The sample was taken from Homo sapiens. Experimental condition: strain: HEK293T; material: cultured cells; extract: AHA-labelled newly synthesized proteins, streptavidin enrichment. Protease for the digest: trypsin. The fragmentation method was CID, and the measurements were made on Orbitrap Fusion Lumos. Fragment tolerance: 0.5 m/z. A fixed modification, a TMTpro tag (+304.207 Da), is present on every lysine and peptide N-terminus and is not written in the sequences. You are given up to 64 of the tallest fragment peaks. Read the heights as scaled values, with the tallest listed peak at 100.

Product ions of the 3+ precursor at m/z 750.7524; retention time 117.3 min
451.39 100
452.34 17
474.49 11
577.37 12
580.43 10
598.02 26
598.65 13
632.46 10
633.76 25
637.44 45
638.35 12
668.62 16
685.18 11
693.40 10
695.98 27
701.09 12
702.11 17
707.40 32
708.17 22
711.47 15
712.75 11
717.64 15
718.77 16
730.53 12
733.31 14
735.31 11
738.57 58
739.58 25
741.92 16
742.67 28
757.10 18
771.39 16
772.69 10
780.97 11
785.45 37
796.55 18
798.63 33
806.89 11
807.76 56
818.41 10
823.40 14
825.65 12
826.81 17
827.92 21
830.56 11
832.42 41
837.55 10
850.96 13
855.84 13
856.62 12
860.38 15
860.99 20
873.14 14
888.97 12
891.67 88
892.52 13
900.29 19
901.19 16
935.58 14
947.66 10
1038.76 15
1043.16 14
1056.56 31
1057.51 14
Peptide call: FTNEPYPLFVTWK
Confidence: firm
Close rivals: none
Mods: only the fixed ones; Molecular formula: C98[13C]14H162N18[15N]4O26; Calculated monoisotopic mass: 2249.2382 Da; Precursor error: -1.2 ppm; Matched intensity: 38%; Backbone bonds with an ion: 8 of 12; Taxon: Homo sapiens; Observed mass: 2249.235 Da; Order not shown by the fragments: T2-E4, P5-Y6, L8-F9
What each peak is:
ion	m/z
y1	451.39
b7++	577.37
y7++	598.02
y2	637.44
y2 13C	638.35
b9++	707.40
y3	738.57
y3 13C	739.58
b10++	757.10
b4	796.55
b11-H2O++	798.63
b11++	807.76
y4	837.55
y12++	900.29
b6	1056.56
b6 13C	1057.51